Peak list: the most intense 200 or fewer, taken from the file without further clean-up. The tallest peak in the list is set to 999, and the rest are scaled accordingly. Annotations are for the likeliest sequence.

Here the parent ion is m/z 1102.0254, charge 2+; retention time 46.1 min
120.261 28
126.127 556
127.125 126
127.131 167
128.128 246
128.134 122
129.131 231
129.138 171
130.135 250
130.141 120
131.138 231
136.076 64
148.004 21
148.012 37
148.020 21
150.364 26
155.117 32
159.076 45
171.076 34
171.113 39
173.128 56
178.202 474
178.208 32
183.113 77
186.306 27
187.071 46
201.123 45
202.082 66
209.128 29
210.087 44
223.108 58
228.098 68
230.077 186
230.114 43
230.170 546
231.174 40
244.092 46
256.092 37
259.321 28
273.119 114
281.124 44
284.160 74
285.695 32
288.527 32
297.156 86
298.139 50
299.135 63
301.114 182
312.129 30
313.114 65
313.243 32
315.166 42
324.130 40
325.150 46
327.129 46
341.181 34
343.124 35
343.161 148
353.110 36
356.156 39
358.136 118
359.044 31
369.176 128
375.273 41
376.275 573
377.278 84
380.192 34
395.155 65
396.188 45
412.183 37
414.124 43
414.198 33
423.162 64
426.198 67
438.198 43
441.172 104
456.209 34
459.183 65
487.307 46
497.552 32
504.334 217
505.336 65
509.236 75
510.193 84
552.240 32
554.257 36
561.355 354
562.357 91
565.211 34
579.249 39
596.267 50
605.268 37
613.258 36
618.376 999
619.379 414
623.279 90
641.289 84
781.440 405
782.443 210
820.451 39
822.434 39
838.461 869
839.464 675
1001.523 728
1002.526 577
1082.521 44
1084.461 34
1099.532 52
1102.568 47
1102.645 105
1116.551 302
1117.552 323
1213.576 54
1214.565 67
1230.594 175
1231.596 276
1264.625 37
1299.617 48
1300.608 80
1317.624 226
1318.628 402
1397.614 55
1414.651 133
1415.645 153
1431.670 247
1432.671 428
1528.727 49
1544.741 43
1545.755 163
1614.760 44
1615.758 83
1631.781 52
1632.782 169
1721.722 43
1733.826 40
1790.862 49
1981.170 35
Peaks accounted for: y1 (376.275); y2 (504.334); y3 (561.355); y4 (618.376); y5 (781.440); y6 (838.461); y7 (1001.523); y8 (1116.551); y9 (1230.594); y10 (1317.624); y11 (1431.670); y12 (1544.741); y13 (1631.781); b2 (171.113); b4 (343.161); b5 (414.198); y2-NH3 (487.307); y8-NH3 (1099.532); y9-NH3 (1213.576); y10-H2O (1299.617); y10-NH3 (1300.608); y11-NH3 (1414.651); y13-NH3 (1614.760); b4-H2O (325.150); b5-H2O (396.188); b7-H2O (554.257); b8-H2O (641.289); a4 (315.166); internal GT (159.076); internal SL-CO (173.128); internal SL-H2O (183.113); internal DA (187.071); internal SL (201.123); internal NS (202.082); internal ND (230.077); internal AGT (230.114); internal GDA (244.092); internal GGDA (301.114); imm Y (136.076); intact tag (230.170); tag reporter (126.127); tag reporter (127.125); tag reporter (127.131); tag reporter (128.128); tag reporter (128.134); tag reporter (129.131); tag reporter (129.138); tag reporter (130.135); tag reporter (130.141); tag reporter (131.138); intact tag 13C (231.174); y1 13C (377.278); y2 13C (505.336); y3 13C (562.357); y4 13C (619.379); y5 13C (782.443); y6 13C (839.464); y7 13C (1002.526); y8 13C (1117.552); y11-NH3 13C (1415.645); y11 13C (1432.671); y13-NH3 13C (1615.758)
Likeliest peptide: IGGDAGTSLNSNDYGYGGQK(tmt) - 0.99
Mass error: -1.3 ppm | Cleavages seen: 16 of 19 | Neutral mass: 2202.036 Da | Stretches of unproven order: I1-G2, G3-D4, G6-T7

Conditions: Sample organism: Mus musculus. Conditions of this sample: run type: fraction series; material: liver; genotype: Hlcs floxed; time: 24 h fasted; tmt mix: eGFP-injected control and iCre-injected Hlcs liver knockout; fraction: 24. Peptides were generated by digestion with trypsin. The peptide ions were fragmented by HCD; the mass spectrometer was Orbitrap Fusion Lumos.